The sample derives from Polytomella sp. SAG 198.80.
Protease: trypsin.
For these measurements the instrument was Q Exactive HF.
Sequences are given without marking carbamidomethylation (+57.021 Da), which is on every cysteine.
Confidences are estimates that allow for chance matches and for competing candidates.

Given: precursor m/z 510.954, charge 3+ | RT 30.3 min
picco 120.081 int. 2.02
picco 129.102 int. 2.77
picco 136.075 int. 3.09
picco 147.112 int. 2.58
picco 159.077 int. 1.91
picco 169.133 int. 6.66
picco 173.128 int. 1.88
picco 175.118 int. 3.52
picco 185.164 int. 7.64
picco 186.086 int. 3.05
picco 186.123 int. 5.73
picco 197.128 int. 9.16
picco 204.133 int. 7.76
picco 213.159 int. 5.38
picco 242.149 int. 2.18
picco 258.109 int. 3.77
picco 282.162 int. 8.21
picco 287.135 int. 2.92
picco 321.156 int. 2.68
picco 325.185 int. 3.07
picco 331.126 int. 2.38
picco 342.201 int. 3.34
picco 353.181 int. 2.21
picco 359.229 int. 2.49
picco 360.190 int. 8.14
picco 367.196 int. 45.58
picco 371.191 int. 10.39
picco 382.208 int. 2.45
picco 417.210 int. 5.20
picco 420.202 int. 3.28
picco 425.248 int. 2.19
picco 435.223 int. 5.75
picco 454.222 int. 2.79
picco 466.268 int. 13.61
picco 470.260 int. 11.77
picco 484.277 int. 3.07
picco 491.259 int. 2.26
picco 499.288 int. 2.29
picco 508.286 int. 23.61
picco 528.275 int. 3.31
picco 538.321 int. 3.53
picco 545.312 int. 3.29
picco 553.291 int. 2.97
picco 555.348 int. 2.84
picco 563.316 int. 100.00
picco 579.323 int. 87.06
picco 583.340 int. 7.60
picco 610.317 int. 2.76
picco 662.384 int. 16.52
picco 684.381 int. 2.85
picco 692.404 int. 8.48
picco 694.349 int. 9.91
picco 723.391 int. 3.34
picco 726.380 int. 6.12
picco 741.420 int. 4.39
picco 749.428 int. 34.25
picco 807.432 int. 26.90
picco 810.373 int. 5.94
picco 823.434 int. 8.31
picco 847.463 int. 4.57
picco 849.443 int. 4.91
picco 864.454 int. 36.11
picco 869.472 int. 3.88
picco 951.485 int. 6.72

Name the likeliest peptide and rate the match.
1. VLEQLTGQVPVYGK (0.99)

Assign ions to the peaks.
y1-H2O at 129.102, imm. Y at 136.075, y1 at 147.112, a2 at 185.164, y2-H2O at 186.123, y2 at 204.133, b2 at 213.159, y5^2+ at 282.162, int(TGQ) at 287.135, int(QVP) at 325.185, b3 at 342.201, int(LEQ-H2O) at 353.181, int(PVY) at 360.190, y3 at 367.196, int(LEQ) at 371.191, int(GQVP) at 382.208, int(PVYG) at 417.210, y4 at 466.268, b4 at 470.260, int(LEQL) at 484.277, a5 at 555.348, y5 at 563.316, b5 at 583.340, y6 at 662.384, y8 at 847.463, b8 at 869.472

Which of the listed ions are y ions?
y1, y2, y3, y4, y5, y6 and y8.